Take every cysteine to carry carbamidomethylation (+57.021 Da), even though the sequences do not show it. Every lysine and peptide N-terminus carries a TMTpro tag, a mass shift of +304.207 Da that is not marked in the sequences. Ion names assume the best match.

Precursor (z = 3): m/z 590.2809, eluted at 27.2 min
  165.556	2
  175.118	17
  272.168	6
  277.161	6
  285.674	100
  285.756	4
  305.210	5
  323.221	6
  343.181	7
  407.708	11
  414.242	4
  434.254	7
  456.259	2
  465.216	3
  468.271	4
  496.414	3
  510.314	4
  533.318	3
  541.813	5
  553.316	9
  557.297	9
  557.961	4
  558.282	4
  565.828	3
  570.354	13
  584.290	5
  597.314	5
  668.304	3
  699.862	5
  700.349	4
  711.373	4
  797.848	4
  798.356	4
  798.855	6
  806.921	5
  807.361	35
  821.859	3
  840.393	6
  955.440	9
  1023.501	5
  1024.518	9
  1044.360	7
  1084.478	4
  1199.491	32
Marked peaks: 175.118 y1 +R; 570.354 y5; 285.674 y5 2+; 407.708 y7 2+ +ED; 465.216 y8 2+ +D; 668.304 y11 2+ +YNE; 434.254 b1 +E; 597.314 b2 +Y; 711.373 b3 +N; 840.393 b4 +E; 955.440 b5 +D; 1084.478 b6 +E; 1199.491 b7 +D; 797.848 b11 2+; 456.259 y4-NH3; 553.316 y5-NH3; 277.161 y5-NH3 2+; 584.290 prec-H2O 3+; 305.210 tag ion; 798.356 b11 2+ isotope; 798.855 b11 2+ 2nd isotope
First choice: EYNEDEDPAARR, probability 99%
PTMs: only the fixed ones | Theoretical neutral mass: 1767.8348 Da | Precursor error: -7.9 ppm | Matched intensity: 65% | Bond coverage: 8 of 11 | Order not fixed by the main ion series: P8-R11

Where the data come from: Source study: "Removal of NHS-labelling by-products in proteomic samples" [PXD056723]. Species listed for the study: Homo sapiens and Bos taurus. Sample details: strain: Expi293; material: cell line tryptic peptides; treatment: Tris quench. The proteins underwent trypsin digestion. Mass spectrometer Orbitrap Ascend, fragmentation HCD.